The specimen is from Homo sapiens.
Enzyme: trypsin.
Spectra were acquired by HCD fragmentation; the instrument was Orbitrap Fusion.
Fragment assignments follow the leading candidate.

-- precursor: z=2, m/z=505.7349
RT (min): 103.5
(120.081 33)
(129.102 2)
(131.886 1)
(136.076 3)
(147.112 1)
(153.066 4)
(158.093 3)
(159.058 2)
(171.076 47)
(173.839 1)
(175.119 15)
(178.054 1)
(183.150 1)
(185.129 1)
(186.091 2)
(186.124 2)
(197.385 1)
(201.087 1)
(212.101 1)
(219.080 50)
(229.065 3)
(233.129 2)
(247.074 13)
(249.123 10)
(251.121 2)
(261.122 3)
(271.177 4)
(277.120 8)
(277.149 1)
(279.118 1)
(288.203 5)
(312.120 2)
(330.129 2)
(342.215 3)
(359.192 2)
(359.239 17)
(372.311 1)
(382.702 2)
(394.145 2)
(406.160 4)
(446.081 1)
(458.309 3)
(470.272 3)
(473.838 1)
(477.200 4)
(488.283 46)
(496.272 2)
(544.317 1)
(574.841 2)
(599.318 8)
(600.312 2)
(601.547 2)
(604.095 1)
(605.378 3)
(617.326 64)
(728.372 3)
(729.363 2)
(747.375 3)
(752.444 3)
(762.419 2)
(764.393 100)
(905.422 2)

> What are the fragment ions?
immonium F	120.081
y(1)-NH3	158.093
y(1)	175.119
AL internal	185.129
EA internal	201.087
a(2)	219.080
b(2)-H2O	229.065
b(2)	247.074
FE-CO internal	249.123
MF-CO internal	251.121
y(2)-NH3	271.177
FE internal	277.120
MF internal	279.118
y(2)	288.203
EEA-H2O internal	312.120
EEA internal	330.129
y(3)-NH3	342.215
y(3)	359.239
y(6)²⁺	382.702
b(3)	394.145
FEE internal	406.160
y(4)-H2O	470.272
FEEA internal	477.200
y(4)	488.283
y(5)-H2O	599.318
y(5)	617.326
y(6)-NH3	747.375
y(6)	764.393

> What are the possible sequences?
DMFEEALR (prob. 99%)